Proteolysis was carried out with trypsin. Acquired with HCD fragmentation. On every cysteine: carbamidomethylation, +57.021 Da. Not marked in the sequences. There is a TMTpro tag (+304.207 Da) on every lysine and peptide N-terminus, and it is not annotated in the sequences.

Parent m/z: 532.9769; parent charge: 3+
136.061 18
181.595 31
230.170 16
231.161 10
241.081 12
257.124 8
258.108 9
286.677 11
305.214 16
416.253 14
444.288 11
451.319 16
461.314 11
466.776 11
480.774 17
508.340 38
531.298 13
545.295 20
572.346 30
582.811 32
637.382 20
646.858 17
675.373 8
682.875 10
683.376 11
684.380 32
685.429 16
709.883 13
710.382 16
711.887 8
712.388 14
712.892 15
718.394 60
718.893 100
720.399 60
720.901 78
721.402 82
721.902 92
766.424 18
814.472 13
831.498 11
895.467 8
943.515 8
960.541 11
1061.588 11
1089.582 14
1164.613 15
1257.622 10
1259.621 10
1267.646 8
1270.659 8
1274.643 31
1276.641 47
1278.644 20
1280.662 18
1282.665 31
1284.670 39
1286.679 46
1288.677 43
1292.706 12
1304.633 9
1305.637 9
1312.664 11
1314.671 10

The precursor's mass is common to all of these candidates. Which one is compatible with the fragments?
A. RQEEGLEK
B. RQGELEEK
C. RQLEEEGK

C.

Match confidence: secure, 99%
Peak identities: 508.340 is y2, 572.346 is b2-NH3, 637.382 is y3, 545.295 is b6^2, 766.424 is y4, 480.774 is b5^2, 451.319 is y1, 305.214 is tag ion, 685.429 is b3-NH3, 1089.582 is b6, 416.253 is b4^2, 814.472 is b4-NH3, 461.314 is b1, 960.541 is b5, 831.498 is b4, 1061.588 is a6, 286.677 is b2-NH3^2, 231.161 is b1^2, 943.515 is b5-NH3, 895.467 is y5